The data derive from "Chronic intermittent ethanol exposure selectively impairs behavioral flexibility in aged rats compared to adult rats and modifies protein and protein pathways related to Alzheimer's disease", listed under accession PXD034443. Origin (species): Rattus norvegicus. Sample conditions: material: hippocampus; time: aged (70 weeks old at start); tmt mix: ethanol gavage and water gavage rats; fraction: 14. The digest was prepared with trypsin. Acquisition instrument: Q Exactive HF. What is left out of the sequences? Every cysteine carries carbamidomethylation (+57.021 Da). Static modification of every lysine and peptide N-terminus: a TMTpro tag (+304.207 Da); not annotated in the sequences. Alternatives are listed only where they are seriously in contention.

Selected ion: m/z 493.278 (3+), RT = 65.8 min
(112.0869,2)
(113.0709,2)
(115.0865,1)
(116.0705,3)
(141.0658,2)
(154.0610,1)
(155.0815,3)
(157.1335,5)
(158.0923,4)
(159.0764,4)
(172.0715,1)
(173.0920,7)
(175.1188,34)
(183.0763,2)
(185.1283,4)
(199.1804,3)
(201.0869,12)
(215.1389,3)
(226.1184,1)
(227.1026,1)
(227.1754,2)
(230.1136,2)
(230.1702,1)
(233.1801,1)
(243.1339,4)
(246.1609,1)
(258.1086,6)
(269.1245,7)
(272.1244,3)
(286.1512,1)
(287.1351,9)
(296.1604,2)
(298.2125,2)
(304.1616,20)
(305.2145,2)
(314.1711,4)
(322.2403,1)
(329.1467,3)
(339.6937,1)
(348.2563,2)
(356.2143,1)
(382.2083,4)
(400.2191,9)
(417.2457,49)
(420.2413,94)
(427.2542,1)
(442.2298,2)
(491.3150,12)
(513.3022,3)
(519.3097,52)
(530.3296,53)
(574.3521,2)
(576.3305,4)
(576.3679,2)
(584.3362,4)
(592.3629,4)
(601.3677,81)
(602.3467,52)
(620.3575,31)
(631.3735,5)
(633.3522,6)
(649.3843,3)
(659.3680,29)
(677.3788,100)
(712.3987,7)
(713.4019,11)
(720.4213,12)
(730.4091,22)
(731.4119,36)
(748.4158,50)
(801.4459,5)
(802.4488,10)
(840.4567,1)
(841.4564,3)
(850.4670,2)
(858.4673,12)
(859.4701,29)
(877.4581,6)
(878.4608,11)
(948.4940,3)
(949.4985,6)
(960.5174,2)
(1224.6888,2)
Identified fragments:
175.1188	y(1)
304.1616	y(2)
417.2457	y(3)
530.3296	y(4)
601.3677	y(5)
730.4091	y(6)
801.4459	y(7)
858.4673	y(8)
420.2413	b(1)
519.3097	b(2)
620.3575	b(3)
677.3788	b(4)
748.4158	b(5)
877.4581	b(6)
948.4940	b(7)
158.0923	y(1)-NH3
286.1512	y(2)-H2O
287.1351	y(2)-NH3
400.2191	y(3)-NH3
513.3022	y(4)-NH3
584.3362	y(5)-NH3
712.3987	y(6)-H2O
840.4567	y(8)-H2O
602.3467	b(3)-H2O
659.3680	b(4)-H2O
491.3150	a(2)
592.3629	a(3)
649.3843	a(4)
720.4213	a(5)
141.0658	internal-TG-H2O
157.1335	internal-AL-CO
159.0764	internal-TG
173.0920	internal-AE-CO
183.0763	internal-AE-H2O
185.1283	internal-AL
199.1804	internal-LL-CO
201.0869	internal-AE
215.1389	internal-LE-CO
227.1754	internal-LL
230.1136	internal-TGA
243.1339	internal-LE
258.1086	internal-GAE
272.1244	internal-AEA
296.1604	internal-EAL-H2O
298.2125	internal-ALL
314.1711	internal-EAL
329.1467	internal-GAEA
427.2542	internal-EALL
112.0869	imm. R-NH3
305.2145	intact tag
Peptide call: DVTGAEALLER
ID confidence: 99%
Chemical formula: C57[13C]7H109N15[15N]2O22
Backbone bonds with an ion: 10 of 10
Residues whose order the peaks leave open: none